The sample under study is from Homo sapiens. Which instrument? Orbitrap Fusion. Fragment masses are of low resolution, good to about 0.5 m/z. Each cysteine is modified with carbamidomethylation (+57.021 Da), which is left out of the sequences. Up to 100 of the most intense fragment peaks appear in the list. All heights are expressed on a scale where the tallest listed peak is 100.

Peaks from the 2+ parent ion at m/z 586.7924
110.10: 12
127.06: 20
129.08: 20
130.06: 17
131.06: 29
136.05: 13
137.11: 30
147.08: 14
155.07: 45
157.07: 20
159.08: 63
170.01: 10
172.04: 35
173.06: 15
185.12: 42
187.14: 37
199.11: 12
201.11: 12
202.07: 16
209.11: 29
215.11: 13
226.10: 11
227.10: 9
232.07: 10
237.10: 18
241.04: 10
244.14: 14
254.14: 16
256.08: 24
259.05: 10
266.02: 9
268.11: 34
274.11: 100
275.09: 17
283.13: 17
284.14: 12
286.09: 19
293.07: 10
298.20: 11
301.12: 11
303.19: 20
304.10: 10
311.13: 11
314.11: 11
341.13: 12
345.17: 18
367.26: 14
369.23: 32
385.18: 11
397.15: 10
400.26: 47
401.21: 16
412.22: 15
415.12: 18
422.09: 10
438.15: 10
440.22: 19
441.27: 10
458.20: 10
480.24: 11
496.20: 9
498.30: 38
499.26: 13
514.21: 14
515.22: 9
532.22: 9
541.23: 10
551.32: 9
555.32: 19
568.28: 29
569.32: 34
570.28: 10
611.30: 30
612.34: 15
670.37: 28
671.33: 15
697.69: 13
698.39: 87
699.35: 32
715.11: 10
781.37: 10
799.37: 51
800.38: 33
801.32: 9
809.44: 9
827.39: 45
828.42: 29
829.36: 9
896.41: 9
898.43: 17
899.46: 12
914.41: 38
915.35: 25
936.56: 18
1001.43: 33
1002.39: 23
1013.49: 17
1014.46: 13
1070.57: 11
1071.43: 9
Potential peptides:
1. GNSSESIEAIR[Label:13C(6)15N(4)], probability 0.99
Matched intensity: 31%; Protein: Dynamin-like GTPase OPA1, mitochondrial (OPA1, O60313); Organism: Homo sapiens; Measured neutral mass: 1171.570 Da
Annotated peaks: y1 = 185.12, y2 = 298.20, y3 = 369.23, y4 = 498.30, y5 = 611.30, y6 = 698.39, y7 = 827.39, y8 = 914.41, y9 = 1001.43, b2 = 172.04, b3 = 259.05, y4-H2O = 480.24, y7-H2O = 809.44, y8-H2O = 896.41, b2-NH3 = 155.07, b3-H2O = 241.04, y4 M+1 = 499.26, y5 M+1 = 612.34, y6 M+1 = 699.35, y7 M+1 = 828.42, y8 M+1 = 915.35, y9 M+1 = 1002.39